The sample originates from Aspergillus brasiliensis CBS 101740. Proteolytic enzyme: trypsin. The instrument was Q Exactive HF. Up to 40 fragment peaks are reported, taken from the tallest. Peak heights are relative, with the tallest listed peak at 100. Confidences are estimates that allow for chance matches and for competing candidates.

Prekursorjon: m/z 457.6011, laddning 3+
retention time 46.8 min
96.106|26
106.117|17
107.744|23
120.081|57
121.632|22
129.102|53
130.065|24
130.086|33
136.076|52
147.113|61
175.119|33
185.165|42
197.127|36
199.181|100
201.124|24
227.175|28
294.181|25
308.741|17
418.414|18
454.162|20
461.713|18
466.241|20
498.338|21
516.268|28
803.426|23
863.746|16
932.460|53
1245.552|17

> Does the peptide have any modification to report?
No modifications to list.

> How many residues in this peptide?
It contains 11 residues.

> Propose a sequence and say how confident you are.
LLLVEEELREK, very high, 99%

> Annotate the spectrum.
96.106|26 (unknown)
106.117|17 (unknown)
107.744|23 (unknown)
120.081|57 (unknown)
121.632|22 (unknown)
129.102|53 (y1-H2O+)
130.065|24 (unknown)
130.086|33 (y1-NH3+)
136.076|52 (unknown)
147.113|61 (y1+)
175.119|33 (unknown)
185.165|42 (unknown)
197.127|36 (unknown)
199.181|100 (a2+)
201.124|24 (unknown)
227.175|28 (b2+)
294.181|25 (unknown)
308.741|17 (unknown)
418.414|18 (unknown)
454.162|20 (unknown)
461.713|18 (unknown)
466.241|20 (unknown)
498.338|21 (unknown)
516.268|28 (y8++)
803.426|23 (y6+)
863.746|16 (unknown)
932.460|53 (y7+)
1245.552|17 (unknown)

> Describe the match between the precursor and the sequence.
Calc. m/z 457.6012, error -0.2 ppm.